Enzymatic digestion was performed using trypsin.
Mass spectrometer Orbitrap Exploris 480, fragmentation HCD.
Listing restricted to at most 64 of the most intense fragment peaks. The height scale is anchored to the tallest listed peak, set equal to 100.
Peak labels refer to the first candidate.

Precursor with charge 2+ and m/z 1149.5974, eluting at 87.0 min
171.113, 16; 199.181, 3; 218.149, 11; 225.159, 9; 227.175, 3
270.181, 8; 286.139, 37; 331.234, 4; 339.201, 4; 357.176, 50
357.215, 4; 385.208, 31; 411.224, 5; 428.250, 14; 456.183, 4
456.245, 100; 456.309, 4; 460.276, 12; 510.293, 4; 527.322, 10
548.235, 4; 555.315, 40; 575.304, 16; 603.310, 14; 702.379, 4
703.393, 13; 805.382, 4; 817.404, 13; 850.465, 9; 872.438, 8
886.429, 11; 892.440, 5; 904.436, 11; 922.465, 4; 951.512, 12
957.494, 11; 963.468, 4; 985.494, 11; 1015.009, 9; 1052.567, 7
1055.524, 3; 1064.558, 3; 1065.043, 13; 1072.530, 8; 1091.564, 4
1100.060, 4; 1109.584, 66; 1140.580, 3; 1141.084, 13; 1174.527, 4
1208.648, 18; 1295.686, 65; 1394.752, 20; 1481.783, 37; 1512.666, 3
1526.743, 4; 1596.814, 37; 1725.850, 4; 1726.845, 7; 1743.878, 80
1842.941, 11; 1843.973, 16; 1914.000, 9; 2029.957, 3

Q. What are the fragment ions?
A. b2 171.113, y2 218.149, b3 270.181, int(AVD) 286.139, y3 331.234, int(AVDA) 357.176, a4 357.215, b4 385.208, a5 428.250, b5 456.245, y4 460.276, a6 527.322, b6 555.315, y5 575.304, b7 702.379, y6 703.393, b8 817.404, y7 850.465, y16++ 872.438, b9-H2O 886.429, b9 904.436, y8 951.512, y18++ 957.494, b10-H2O 985.494, y19++ 1015.009, y9 1052.567, y20-H2O++ 1055.524, y20++ 1064.558, b11-H2O 1072.530, y10-H2O 1091.564, y21++ 1100.060, y10 1109.584, parent-H2O++ 1140.580, parent-NH3++ 1141.084, y11 1208.648, y12 1295.686, y13 1394.752, y14 1481.783, y15 1596.814, y16-H2O 1725.850, y16-NH3 1726.845, y16 1743.878, y17 1842.941, y18 1914.000

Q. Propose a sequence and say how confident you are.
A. VAVDAVFDSVSVGTTFKDELAK (confidence 0.99)

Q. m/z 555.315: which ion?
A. The peak at m/z 555.315 comes from b6, that is, the first 6 residues (VAVDAV), charge 1+.

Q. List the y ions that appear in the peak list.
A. y2, y3, y4, y5, y6, y7, y8, y9, y10, y11, y12, y13, y14, y15, y16, y17, y18, y19, y20 and y21.

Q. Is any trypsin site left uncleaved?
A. Number missed: 1, directly after K17.